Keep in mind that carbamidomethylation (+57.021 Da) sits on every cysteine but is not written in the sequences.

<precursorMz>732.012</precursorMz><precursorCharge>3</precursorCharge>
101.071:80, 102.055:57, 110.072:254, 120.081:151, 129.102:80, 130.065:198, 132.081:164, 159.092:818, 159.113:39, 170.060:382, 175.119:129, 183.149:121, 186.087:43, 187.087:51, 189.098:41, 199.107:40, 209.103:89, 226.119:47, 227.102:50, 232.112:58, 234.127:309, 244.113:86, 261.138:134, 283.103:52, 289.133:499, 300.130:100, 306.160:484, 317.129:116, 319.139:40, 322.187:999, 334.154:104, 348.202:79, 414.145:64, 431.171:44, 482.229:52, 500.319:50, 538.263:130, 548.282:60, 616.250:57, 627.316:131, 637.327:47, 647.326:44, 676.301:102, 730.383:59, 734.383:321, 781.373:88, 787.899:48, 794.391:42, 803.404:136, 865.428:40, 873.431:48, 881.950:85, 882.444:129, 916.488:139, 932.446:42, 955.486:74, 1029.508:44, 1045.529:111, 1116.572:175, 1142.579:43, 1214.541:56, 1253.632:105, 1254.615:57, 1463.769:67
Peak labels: y1 (175.119), y2 (322.187), y4 (538.263), y5 (637.327), y6 (734.383), y10 (1214.541), y11^2+ (676.301), y13^2+ (781.373), b2 (334.154), b11^2+ (647.326), y7-H3PO4 (803.404), y8-H3PO4 (916.488), y9-H3PO4 (1045.529), y10-H3PO4 (1116.572), y11-H3PO4 (1253.632), y11-H3PO4^2+ (627.316), y13-H3PO4 (1463.769), y16-H3PO4^2+ (881.950), y17-H3PO4^2+ (955.486), b3-NH3 (431.171), b5-NH3 (616.250), b8-NH3^2+ (482.229), a2 (306.160), int(GQ) (186.087), int(HA) (209.103), int(QP) (226.119), int(NGQ) (300.130), int(FNG) (319.139), int(PIH) (348.202), int(PIHAE) (548.282), imm. Q (101.071), imm. E (102.055), imm. H (110.072), imm. F (120.081), imm. W (159.092), y16-H3PO4^2+ isotope (882.444)
Matches:
1. WFNGQPIHAELS[Phospho]PVTDFR (99%)
Mods: phosphorylation on S12
Formula: C98H141N26O30P
Monoisotopic mass: 2193.0045 Da
Bonds covered: 10 of 17
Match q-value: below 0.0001
Protein match: Splicing factor U2AF 35 kDa subunit (U2AF1, Q01081)
Location: 134-151
Taxon: Homo sapiens
Order not fixed by the main ion series: W1-F2, N3-Q5, P6-I7, A9-L11, T15-D16

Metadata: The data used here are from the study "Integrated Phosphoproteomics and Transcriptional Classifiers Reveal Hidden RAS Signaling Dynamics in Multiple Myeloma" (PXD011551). Derived from Homo sapiens. Experimental condition: health: multiple myeloma; strain: AMO-1; extract: phosphopeptide enrichment (Fe3+-IMAC). Protein cleavage by trypsin. Fragmentation: HCD; instrument: Q Exactive Plus.